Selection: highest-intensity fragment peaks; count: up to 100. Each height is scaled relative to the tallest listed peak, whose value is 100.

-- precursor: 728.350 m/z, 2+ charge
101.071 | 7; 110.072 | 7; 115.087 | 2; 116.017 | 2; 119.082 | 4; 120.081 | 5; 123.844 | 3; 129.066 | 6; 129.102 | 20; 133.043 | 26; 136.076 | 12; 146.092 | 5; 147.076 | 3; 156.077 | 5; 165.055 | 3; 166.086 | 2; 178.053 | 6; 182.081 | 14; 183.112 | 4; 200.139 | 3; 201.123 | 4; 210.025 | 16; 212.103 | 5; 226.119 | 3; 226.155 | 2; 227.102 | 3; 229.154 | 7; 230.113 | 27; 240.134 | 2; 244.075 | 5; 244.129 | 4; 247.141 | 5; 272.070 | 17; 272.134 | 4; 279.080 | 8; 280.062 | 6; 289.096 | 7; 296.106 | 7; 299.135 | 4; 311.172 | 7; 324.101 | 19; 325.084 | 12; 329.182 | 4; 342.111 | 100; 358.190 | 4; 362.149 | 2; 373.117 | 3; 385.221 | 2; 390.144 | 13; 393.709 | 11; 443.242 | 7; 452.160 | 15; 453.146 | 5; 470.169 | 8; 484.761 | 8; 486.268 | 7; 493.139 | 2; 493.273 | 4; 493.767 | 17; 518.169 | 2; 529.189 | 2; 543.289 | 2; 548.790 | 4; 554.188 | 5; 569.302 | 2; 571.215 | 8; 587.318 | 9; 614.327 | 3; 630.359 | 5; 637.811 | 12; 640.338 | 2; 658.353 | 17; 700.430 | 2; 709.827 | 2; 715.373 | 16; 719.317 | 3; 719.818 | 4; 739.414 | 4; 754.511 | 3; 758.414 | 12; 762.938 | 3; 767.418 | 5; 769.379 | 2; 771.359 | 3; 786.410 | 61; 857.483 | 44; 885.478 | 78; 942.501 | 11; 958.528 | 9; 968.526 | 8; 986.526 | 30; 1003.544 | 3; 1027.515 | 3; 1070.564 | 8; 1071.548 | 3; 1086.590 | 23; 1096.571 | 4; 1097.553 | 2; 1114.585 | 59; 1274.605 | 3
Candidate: RDLTTAGAVTQC[+57.0215]Y
Est. probability: 99%
Matched intensity: 75%
Bonds covered: 11 of 12
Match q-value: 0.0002
Protein: Large ribosomal subunit protein eL20 (RPL18A, Q02543)
Species: Homo sapiens
Precursor neutral mass: 1454.685 Da
Peak assignments:
imm(Q): 101.071
int. AG: 129.066
imm(C(cam)): 133.043
imm(Y): 136.076
y1: 182.081
int. VT-H2O: 183.112
int. VT: 201.123
int. TQ-H2O: 212.103
int. TQ: 230.113
b2: 272.134
int. QC[+57.0215]: 289.096
int. VTQ-H2O: 311.172
y2-H2O: 324.101
int. VTQ: 329.182
y2: 342.111
b7^2: 358.190
b3: 385.221
int. TQC[+57.0215]: 390.144
b8^2: 393.709
b9^2: 443.242
y3-H2O: 452.160
y3-NH3: 453.146
y3: 470.169
b10-H2O^2: 484.761
b4: 486.268
b10^2: 493.767
b11-H2O^2: 548.790
y4-NH3: 554.188
b5-H2O: 569.302
y4: 571.215
b5: 587.318
a6: 630.359
b12^2: 637.811
b6-H2O: 640.338
b6: 658.353
b7: 715.373
a8: 758.414
b8-NH3: 769.379
b8: 786.410
a9: 857.483
b9: 885.478
a10: 958.528
b10: 986.526
a11: 1086.590
b11-H2O: 1096.571
b11-NH3: 1097.553
b11: 1114.585
b12: 1274.605

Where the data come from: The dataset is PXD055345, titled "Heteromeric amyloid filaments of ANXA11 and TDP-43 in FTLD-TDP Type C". Sample: Homo sapiens. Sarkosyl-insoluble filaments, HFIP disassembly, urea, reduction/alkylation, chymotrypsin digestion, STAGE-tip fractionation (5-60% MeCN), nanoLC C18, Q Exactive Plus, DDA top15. Experimental condition: material: prefrontal cortex, sarkosyl-insoluble filament extract; clinical group: FTLD-TDP type C; extract: sarkosyl-insoluble, chymotrypsin digest; fraction: 3. Cleavage enzyme: chymotrypsin. The fragmentation method was HCD, and the measurements were made on Q Exactive Plus.